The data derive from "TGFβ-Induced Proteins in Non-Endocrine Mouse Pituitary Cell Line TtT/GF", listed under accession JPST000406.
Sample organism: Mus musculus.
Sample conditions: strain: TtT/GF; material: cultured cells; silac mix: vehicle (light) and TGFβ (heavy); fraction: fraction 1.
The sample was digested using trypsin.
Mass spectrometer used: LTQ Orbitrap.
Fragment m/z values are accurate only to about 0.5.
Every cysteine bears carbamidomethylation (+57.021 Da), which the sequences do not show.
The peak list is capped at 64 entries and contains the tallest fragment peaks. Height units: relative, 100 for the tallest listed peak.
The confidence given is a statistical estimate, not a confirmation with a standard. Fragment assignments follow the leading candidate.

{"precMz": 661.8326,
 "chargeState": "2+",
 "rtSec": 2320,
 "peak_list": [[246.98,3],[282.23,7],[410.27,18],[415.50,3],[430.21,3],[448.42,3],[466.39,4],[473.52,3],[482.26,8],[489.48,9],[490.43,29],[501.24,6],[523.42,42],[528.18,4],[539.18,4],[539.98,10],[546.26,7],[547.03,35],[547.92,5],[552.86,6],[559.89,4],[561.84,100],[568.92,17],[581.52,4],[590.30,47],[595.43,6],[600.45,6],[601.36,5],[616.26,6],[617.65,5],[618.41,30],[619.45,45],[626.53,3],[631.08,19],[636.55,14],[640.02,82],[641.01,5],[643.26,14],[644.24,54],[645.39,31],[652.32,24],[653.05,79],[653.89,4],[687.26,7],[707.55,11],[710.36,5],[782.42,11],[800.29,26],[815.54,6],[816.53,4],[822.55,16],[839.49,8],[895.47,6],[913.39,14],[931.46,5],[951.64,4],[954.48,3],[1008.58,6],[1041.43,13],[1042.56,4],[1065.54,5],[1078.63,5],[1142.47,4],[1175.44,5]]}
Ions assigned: 282.23: y2+ +TR(+6), 410.27: y3+ +Q, 523.42: y4+ +L, 636.55: y5+ +I, 707.55: y6+ +A, 822.55: y7+ +D, 951.64: y8+ +E, 1008.58: y9+ +G, 1065.54: y10+ +G, 568.92: y11++ +A, 626.53: y12++ +D, 501.24: b6+, 616.26: b7+ +D, 687.26: b8+ +A, 800.29: b9+ +I, 913.39: b10+ +L, 1041.43: b11+ +Q, 1142.47: b12+ +T, 618.41: y5-H2O+, 619.45: y5-NH3+, 782.42: b9-H2O+, 895.47: b10-H2O+, 653.05: prec-H2O++, 1042.56: b11+ isotope
Peptide: ADAGGEDAILQTR(+6)
Estimated confidence: high, 99%
Modified residues: a heavy SILAC label on R13; Monoisotopic mass: 1321.6569 Da; Share of listed intensity explained: 40%; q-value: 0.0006; Neutral mass: 1321.651 Da; Residues the ladder does not order: none